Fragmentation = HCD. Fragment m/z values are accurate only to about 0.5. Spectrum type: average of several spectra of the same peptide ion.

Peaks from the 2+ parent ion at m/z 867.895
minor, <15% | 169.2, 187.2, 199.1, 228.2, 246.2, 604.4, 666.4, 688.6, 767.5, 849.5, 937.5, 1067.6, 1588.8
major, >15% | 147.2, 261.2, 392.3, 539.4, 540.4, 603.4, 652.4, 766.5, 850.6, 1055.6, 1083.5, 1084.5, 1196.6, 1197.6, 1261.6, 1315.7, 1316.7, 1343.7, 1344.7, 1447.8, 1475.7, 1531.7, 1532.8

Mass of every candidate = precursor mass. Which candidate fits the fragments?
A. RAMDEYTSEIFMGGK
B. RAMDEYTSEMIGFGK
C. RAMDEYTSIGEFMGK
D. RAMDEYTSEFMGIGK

Option A: RAMDEYTSEIFMGGK. Number of matched b and y ions: 15 for A, 10 for B, 9 for C and 10 for D.

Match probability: 0.99
Annotation: 261.2 [y3] | 1083.5 [b9] | 1196.6 [b10] | 539.4 [y5] | 392.3 [y4] | 1084.5 [b9 isotope] | 1343.7 [b11] | 766.5 [b6 or b13++] | 1197.6 [b10 isotope] | 147.2 [y1] | 1344.7 [b11 isotope] | 1315.7 [a11] | 603.4 [b5] | 540.4 [y5 isotope] | 1531.7 [b13] | 652.4 [y6] | 1261.6 [y11] | 1055.6 [a9] | 1532.8 [b13 isotope] | 187.2 [y2-NH3] | 1588.8 [b14] | 937.5 [b8-NH3] | 604.4 [b5 isotope] | 849.5 [b7-H2O] | 228.2 [b2]